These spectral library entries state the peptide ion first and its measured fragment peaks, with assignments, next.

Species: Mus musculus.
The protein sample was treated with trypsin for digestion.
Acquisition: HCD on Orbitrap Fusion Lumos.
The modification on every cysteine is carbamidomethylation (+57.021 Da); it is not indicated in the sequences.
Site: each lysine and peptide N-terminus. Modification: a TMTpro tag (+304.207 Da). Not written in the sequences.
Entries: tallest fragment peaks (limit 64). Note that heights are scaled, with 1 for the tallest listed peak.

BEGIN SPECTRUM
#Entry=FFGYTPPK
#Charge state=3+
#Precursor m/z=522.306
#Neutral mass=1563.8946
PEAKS
102.055 → 0.030
110.071 → 0.086
120.081 → 0.372 = imm F
136.076 → 0.372 = imm Y
159.092 → 0.034
171.113 → 0.041
175.119 → 0.044
178.259 → 0.055
181.097 → 0.205
198.059 → 0.055
211.144 → 0.035
221.129 → 0.036
230.170 → 0.194
232.177 → 0.032
235.108 → 0.043
249.123 → 0.028
274.690 → 0.440 = y2++
279.083 → 0.030
299.062 → 0.031
300.062 → 0.037
301.059 → 0.032
305.215 → 0.192 = whole tag
323.216 → 0.557 = y3++
324.229 → 0.070
348.257 → 0.032
375.249 → 0.041
376.252 → 0.165
388.288 → 0.077
391.263 → 0.130
394.110 → 0.054
418.300 → 0.030
418.996 → 0.031
419.258 → 0.681
421.783 → 0.037
423.297 → 0.042
424.288 → 0.086 = a1+
440.283 → 0.030
451.320 → 0.462 = y1+
452.284 → 0.290 = b1+
474.300 → 0.035
478.326 → 0.037
486.268 → 0.056
505.317 → 0.053
513.183 → 0.031
540.347 → 0.030
546.855 → 0.107
548.373 → 1.000 = y2+
564.868 → 0.091
571.356 → 0.044 = a2+
599.352 → 0.176 = b2+
645.427 → 0.307 = y3+
655.372 → 0.027
656.374 → 0.684 = b3+
667.427 → 0.078
702.894 → 0.031
704.401 → 0.036
705.404 → 0.042
791.442 → 0.237 = a4+
819.437 → 0.321 = b4+
876.457 → 0.062
892.490 → 0.044 = a5+
902.473 → 0.069 = b5-H2O+
920.485 → 0.083 = b5+
1103.610 → 0.034
END SPECTRUM
Est. probability: 0.99

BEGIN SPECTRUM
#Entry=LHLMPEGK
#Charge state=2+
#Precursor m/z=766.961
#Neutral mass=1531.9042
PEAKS
110.071 → 0.305 = imm H
136.076 → 0.057
175.119 → 0.179
178.260 → 0.296
210.026 → 0.149
223.155 → 0.057 = int. HL-CO
228.134 → 0.087
230.170 → 0.250
232.177 → 0.084
240.135 → 0.114
251.150 → 0.092 = int. HL
256.129 → 0.161
262.140 → 0.062
305.215 → 0.212 = whole tag
323.226 → 0.054
364.180 → 0.084
388.288 → 0.063
390.305 → 0.200 = a1+
418.299 → 0.506 = b1+
451.320 → 0.201 = y1+
492.257 → 0.207
497.813 → 0.093
508.343 → 0.187 = y2+
527.362 → 0.190 = a2+
554.223 → 0.050
555.358 → 0.591 = b2+
561.312 → 0.045
577.245 → 0.067
589.795 → 0.046
605.342 → 0.115
612.859 → 0.184
637.384 → 0.066 = y3+
640.449 → 0.171 = a3+
662.393 → 0.202
668.443 → 0.579 = b3+
711.924 → 0.112
714.305 → 0.057
718.425 → 0.054
734.438 → 1.000 = y4+
756.867 → 0.045
771.489 → 0.091 = a4+
776.446 → 0.100
799.483 → 0.554 = b4+
815.353 → 0.075
865.478 → 0.343 = y5+
868.500 → 0.053
908.478 → 0.055
928.432 → 0.111
969.163 → 0.047
978.562 → 0.136 = y6+
1025.578 → 0.046 = b6+
1041.520 → 0.103
1045.546 → 0.047
1066.473 → 0.056
1083.507 → 0.051
1115.621 → 0.198 = y7+
1178.580 → 0.101
1303.756 → 0.051
1372.178 → 0.068
1372.789 → 0.179
1375.382 → 0.045
1376.392 → 0.052
1376.782 → 0.093
1377.806 → 0.135
END SPECTRUM
Est. probability: 0.99

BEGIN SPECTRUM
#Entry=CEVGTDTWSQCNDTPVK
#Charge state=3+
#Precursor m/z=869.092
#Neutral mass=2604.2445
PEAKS
149.134 → 0.032
149.144 → 0.061
149.154 → 0.060
149.163 → 0.034
159.092 → 0.426 = imm W
169.134 → 0.094
178.262 → 0.077
216.098 → 0.077 = int. SQ
217.082 → 0.067 = int. TD
230.060 → 0.028
230.170 → 0.094
244.075 → 0.029
256.094 → 0.034
258.055 → 0.032
272.070 → 0.038
275.082 → 0.065 = int. CN
288.135 → 0.027 = int. TW
289.097 → 0.028 = int. QC
305.215 → 0.076 = whole tag
323.225 → 0.037
324.225 → 0.091 = y3++
373.081 → 0.032
374.748 → 0.026 = y4++
376.129 → 0.031 = int. SQC
386.111 → 0.035
388.288 → 0.041
390.108 → 0.092 = int. CND
437.251 → 0.030 = a1+
450.320 → 0.030
451.320 → 0.710 = y1+
465.246 → 0.135 = b1+
474.126 → 0.034
491.156 → 0.034 = int. CNDT
500.156 → 0.028
525.250 → 0.028
534.257 → 0.049
550.390 → 0.190 = y2+
560.373 → 0.039
566.296 → 0.058 = a2+
594.288 → 0.387 = b2+
618.288 → 0.055
646.442 → 0.047
647.442 → 1.000 = y3+
665.362 → 0.091 = a3+
693.357 → 0.371 = b3+
748.490 → 0.171 = y4+
750.378 → 0.161 = b4+
823.427 → 0.037 = a5+
833.414 → 0.028 = b5-H2O+
845.503 → 0.037 = y5-H2O+
851.426 → 0.117 = b5+
863.519 → 0.077 = y5+
966.454 → 0.380 = b6+
977.563 → 0.058 = y6+
1023.480 → 0.067
1039.501 → 0.037 = a7+
1049.490 → 0.193 = b7-H2O+
1067.501 → 0.298 = b7+
1137.592 → 0.033 = y7+
1193.547 → 0.047
1225.584 → 0.065 = a8+
1253.579 → 0.045 = b8+
1322.601 → 0.028 = b9-H2O+
1340.609 → 0.039 = b9+
END SPECTRUM
Est. probability: 0.99